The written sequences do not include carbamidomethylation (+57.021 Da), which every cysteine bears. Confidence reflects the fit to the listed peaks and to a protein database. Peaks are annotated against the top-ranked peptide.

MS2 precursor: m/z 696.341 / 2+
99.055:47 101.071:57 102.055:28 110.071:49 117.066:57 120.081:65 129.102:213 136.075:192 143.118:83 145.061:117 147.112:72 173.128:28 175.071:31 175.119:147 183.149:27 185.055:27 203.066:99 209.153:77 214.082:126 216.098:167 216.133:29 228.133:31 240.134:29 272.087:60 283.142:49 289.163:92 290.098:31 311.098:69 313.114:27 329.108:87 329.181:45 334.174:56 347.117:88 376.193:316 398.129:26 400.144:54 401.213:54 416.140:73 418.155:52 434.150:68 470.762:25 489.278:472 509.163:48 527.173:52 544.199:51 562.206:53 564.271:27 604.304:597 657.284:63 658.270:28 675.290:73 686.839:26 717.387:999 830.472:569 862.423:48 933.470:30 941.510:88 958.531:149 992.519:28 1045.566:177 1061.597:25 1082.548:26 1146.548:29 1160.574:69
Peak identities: y1 (175.12), y2 (289.16), y3 (376.19), y4 (489.28), y5 (604.30), y6 (717.39), y7 (830.47), y8 (958.53), y9 (1045.57), y10 (1160.57), b2 (145.06), b4 (347.12), b5 (434.15), b6 (562.21), b7 (675.29), y8-17 (941.51), y8-18^2 (470.76), b3-18 (214.08), b4-18 (329.11), b5-18 (416.14), b6-18 (544.20), b7-18 (657.28), b7-17 (658.27), a2 (117.07), SS internal (175.07), SD-18 internal (185.06), SD internal (203.07), SQ internal (216.10), SSD-18 internal (272.09), SSD internal (290.10), SQI internal (329.18), SDSQ internal (418.16), immonium Q (101.07)
Suggested sequence: GSSDSQILDLSNR
How sure: 0.99
PTMs: none; Elemental formula: C55H94N18O24; Theoretical neutral mass: 1390.6688 Da; Matched intensity: 76%; Backbone bonds with an ion: 11 of 12; Protein match: Poly [ADP-ribose] polymerase 1 (PARP1, P09874); Protein positions: 723-735; Precursor neutral mass: 1390.667 Da; Order not shown by the fragments: G1-S2

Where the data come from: The origin of the sample is Homo sapiens. Recorded for this sample: method: label-free. The fragmentation method was HCD.